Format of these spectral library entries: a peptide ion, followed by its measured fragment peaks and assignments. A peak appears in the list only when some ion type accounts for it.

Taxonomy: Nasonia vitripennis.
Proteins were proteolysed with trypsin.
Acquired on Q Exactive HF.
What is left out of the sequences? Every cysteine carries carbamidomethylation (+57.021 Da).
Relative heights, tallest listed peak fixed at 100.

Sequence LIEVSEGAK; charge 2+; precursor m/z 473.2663
m/z 72.081 intensidad 15 immonium V
m/z 84.045 intensidad 9 immonium E-H2O
m/z 84.081 intensidad 14 immonium K-NH3
m/z 86.097 intensidad 100 immonium L/I
m/z 102.055 intensidad 8 immonium E
m/z 129.066 intensidad 8 int(GA)
m/z 129.102 intensidad 26 y1-H2O
m/z 130.086 intensidad 7 y1-NH3
m/z 147.113 intensidad 16 y1
m/z 199.180 intensidad 64 a2
m/z 218.150 intensidad 4 y2
m/z 227.175 intensidad 18 b2
m/z 275.169 intensidad 8 y3
m/z 491.246 intensidad 13 y5
m/z 524.307 intensidad 6 b5-H2O
m/z 590.313 intensidad 15 y6
m/z 701.346 intensidad 7 y7-H2O
m/z 719.356 intensidad 45 y7
m/z 832.447 intensidad 5 y8
Assignment confidence: probable, 90%
Runners-up: IIEVGDTAK - outside chance, 10%

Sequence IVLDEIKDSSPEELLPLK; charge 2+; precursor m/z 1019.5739
m/z 147.112 intensidad 16 y1
m/z 183.149 intensidad 11 int(LP-CO)
m/z 185.165 intensidad 12 a2
m/z 211.144 intensidad 11 int(LP)
m/z 213.159 intensidad 22 b2
m/z 326.243 intensidad 4 b3
m/z 328.185 intensidad 16 int(VLD)
m/z 357.249 intensidad 100 y3
m/z 358.160 intensidad 16 int(LDE)
m/z 441.272 intensidad 9 b4
m/z 457.226 intensidad 13 int(VLDE)
m/z 470.332 intensidad 16 y4
m/z 471.244 intensidad 12 int(LDEI)
m/z 570.313 intensidad 26 b5
m/z 683.398 intensidad 8 b6
m/z 728.369 intensidad 9 b13++
m/z 913.499 intensidad 16 y16++
m/z 926.520 intensidad 12 b8
m/z 938.563 intensidad 13 y8
m/z 1013.563 intensidad 7 b9
m/z 1025.592 intensidad 9 y9
m/z 1100.585 intensidad 9 b10
m/z 1112.608 intensidad 19 y10
m/z 1227.638 intensidad 33 y11
m/z 1355.744 intensidad 32 y12
m/z 1468.852 intensidad 12 y13
m/z 1681.890 intensidad 21 b15
Assignment confidence: secure, 99%

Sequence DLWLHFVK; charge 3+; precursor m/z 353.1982
m/z 84.081 intensidad 24 immonium K-NH3
m/z 86.097 intensidad 46 immonium L/I
m/z 88.039 intensidad 11 a1
m/z 110.071 intensidad 14 immonium H
m/z 120.081 intensidad 13 immonium F
m/z 129.102 intensidad 30 y1-H2O
m/z 130.086 intensidad 16 y1-NH3
m/z 147.112 intensidad 23 y1
m/z 159.091 intensidad 38 immonium W
m/z 197.128 intensidad 4 y3++
m/z 201.123 intensidad 100 a2
m/z 211.107 intensidad 7 b2-H2O
m/z 229.117 intensidad 6 b2
m/z 246.180 intensidad 4 y2
m/z 251.150 intensidad 10 int(LH)
m/z 265.657 intensidad 10 y4++
m/z 285.134 intensidad 15 int(HF)
m/z 322.199 intensidad 16 y5++
m/z 384.201 intensidad 4 int(HFV)
m/z 393.248 intensidad 13 y3
m/z 398.217 intensidad 11 int(LHF)
m/z 406.725 intensidad 18 y6-NH3++
m/z 415.239 intensidad 7 y6++
m/z 437.227 intensidad 6 int(WLH)
m/z 530.307 intensidad 22 y4
m/z 643.392 intensidad 14 y5
Assignment confidence: secure, 99%